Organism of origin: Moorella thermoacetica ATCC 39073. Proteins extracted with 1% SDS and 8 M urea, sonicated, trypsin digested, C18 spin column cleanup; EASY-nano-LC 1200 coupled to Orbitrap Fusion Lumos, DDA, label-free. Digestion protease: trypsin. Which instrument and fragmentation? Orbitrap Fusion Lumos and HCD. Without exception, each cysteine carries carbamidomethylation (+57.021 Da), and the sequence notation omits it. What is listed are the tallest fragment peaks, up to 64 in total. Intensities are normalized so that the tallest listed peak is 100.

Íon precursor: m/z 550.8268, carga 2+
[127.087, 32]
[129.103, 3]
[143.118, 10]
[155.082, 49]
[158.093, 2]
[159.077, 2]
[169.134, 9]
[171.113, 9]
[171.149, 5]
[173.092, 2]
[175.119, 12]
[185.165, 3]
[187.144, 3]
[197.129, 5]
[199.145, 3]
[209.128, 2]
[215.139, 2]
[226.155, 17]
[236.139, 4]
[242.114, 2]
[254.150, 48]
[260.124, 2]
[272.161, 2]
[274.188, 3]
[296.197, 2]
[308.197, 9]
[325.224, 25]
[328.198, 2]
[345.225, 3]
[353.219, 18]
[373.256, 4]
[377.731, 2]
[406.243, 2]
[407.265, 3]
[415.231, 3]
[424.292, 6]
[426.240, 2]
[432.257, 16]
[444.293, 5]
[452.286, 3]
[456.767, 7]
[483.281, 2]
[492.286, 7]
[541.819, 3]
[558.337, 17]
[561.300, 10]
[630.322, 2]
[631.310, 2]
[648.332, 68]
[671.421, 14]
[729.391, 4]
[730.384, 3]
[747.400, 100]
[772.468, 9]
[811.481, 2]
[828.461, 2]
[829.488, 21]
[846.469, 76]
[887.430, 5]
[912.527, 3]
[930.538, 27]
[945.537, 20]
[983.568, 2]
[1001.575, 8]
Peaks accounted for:
| m/z | ion |
|---|---|
| 175.119 | y(1) |
| 274.188 | y(2) |
| 373.256 | y(3) |
| 444.293 | y(4) |
| 558.337 | y(5) |
| 671.421 | y(6) |
| 772.468 | y(7) |
| 829.488 | y(8) |
| 930.538 | y(9) |
| 1001.575 | y(10) |
| 171.113 | b(2) |
| 272.161 | b(3) |
| 158.093 | y(1)-NH3 |
| 377.731 | y(7)-H2O++ |
| 811.481 | y(8)-H2O |
| 406.243 | y(8)-H2O++ |
| 912.527 | y(9)-H2O |
| 456.767 | y(9)-H2O++ |
| 983.568 | y(10)-H2O |
| 492.286 | y(10)-H2O++ |
| 254.150 | b(3)-H2O |
| 143.118 | a(2) |
| 541.819 | precursor-H2O++ |
| 242.114 | internal TGT-H2O |
| 260.124 | internal TGT |
Peptide: VATGTLNAVVR - 0.99
Mods: none; Formula: C47H85N15O15; Explained intensity: 30%; Bond coverage: 10 of 10; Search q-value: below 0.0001; Order not shown by the fragments: none
Apparently also in the isolation window: GPVVVSESGIR (2+, m/z 550.31): b(2) 155.082, y(3) 345.225, b(4) 353.219, y(4) 432.257, b(5) 452.286, y(5) 561.300, y(6) 648.332, y(7) 747.400, y(8) 846.469, y(9) 945.537